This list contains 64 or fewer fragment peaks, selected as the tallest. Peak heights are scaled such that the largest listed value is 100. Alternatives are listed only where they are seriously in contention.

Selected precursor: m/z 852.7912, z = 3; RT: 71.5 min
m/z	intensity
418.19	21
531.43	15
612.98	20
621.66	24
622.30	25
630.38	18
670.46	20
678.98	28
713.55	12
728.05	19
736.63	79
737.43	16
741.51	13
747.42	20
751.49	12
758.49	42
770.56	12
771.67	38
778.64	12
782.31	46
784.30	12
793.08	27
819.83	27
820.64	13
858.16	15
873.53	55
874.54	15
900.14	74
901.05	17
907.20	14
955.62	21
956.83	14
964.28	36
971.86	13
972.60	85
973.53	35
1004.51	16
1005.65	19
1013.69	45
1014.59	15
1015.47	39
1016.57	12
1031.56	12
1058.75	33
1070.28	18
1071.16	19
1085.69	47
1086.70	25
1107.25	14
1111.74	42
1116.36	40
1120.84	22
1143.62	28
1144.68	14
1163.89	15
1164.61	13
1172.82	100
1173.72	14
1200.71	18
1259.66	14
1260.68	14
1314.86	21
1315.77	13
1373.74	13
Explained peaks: y20^2 = 1172.82 | y9 = 972.60 | b12^2 = 736.63 | b15^2 = 900.14 | y8 = 873.53 | y10 = 1085.69 | y20^3 = 782.31 | b17^2 = 1013.69 | y7 = 758.49 | b19-H2O^2 = 1111.74 | y19^2 = 1116.36 | b8 = 1015.47 | y14^2 = 771.67 | b16^2 = 964.28 | y9 isotope = 973.53 | y18^2 = 1058.75 | b11^2 = 678.98 | b9 = 1143.62 | b13^2 = 793.08 | y10 isotope = 1086.70 | b19^2 = 1120.84 | y12 = 1314.86 | y4 = 418.19 | y6 = 630.38 | b18^2 = 1070.28 | y11 = 1200.71 | b17-H2O^2 = 1004.51 | y5 = 531.43 | y8 isotope = 874.54 | y19-H2O^2 = 1107.25 | y16^2 = 907.20 | b9 isotope = 1144.68 | y7-NH3 = 741.51 | y17^2 = 971.86 | y12 isotope = 1315.77 | b8 isotope = 1016.57
Proposed sequence: VILDC(pam)ERDKVNDIVDQVITIGK [85%] / none of these [15%]
Modifications: propionamide on C5; Calculated monoisotopic mass: 2555.3629 Da; Matched intensity: 72%; Bonds covered: 17 of 21; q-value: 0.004; Precursor neutral mass: 2555.352 Da; Order not shown by the fragments: V1-I2, R7-D8, I20-K22

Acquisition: Organisms in this study: Mus musculus and Rattus norvegicus. Conditions of this sample: method: Orbitrap Elite, nanoLC-MS/MS, CID top-10, positive; genotype: wild type; treatment: affinity purification with anti-GluA1-4 antibody mix. Proteins were digested with trypsin. Fragmentation | CID. Fragment masses are of low resolution, good to about 0.5 m/z.